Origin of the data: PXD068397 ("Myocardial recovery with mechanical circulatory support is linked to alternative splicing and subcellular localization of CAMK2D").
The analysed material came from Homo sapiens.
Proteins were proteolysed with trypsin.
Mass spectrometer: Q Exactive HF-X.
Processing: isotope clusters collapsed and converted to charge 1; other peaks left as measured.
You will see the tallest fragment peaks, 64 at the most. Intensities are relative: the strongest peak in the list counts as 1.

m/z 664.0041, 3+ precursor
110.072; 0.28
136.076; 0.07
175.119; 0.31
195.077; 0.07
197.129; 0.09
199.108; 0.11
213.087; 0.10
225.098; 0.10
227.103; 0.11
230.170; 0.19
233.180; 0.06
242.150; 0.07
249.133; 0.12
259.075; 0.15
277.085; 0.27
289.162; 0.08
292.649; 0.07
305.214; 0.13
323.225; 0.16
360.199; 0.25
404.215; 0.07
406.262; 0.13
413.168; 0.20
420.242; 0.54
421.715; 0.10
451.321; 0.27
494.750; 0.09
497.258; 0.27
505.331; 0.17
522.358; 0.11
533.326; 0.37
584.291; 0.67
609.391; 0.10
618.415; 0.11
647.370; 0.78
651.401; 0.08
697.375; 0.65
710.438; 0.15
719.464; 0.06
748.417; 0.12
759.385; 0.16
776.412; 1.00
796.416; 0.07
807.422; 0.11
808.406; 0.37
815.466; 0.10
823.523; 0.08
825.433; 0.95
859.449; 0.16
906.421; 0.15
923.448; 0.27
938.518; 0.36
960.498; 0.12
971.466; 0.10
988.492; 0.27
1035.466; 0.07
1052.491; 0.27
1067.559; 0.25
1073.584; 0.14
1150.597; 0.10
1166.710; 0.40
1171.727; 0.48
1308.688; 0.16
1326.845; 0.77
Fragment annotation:
175.119: y1
289.162: y2
360.199: y3
497.258: y4
249.133: y4(2+)
584.291: y5
292.649: y5(2+)
697.375: y6
825.433: y7
938.518: y8
1067.559: y9
420.242: b1
533.326: b2
647.370: b3
776.412: b4
923.448: b5
1052.491: b6
807.422: y7-H2O
808.406: y7-NH3
404.215: y7-H2O(2+)
1150.597: y10-CH4SO
759.385: b4-NH3
859.449: b5-CH4SO
906.421: b5-NH3
988.492: b6-CH4SO
1035.466: b6-NH3
505.331: a2
748.417: a4
225.098: internal SH
242.150: internal IQ
259.075: internal EM[Oxidation]-H2O
277.085: internal EM[Oxidation]
110.072: imm. H
305.214: whole tag
Interpretation: [TMTpro]-DLNEM[Oxidation]EIQLSHANR
Assignment confidence: 0.99
Modified residues: a TMTpro tag on the N-terminus and oxidation on M5
Calculated monoisotopic mass: 1988.9910 Da
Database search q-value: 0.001
Termini: one end was not made by the enzyme
Stretches of unproven order: none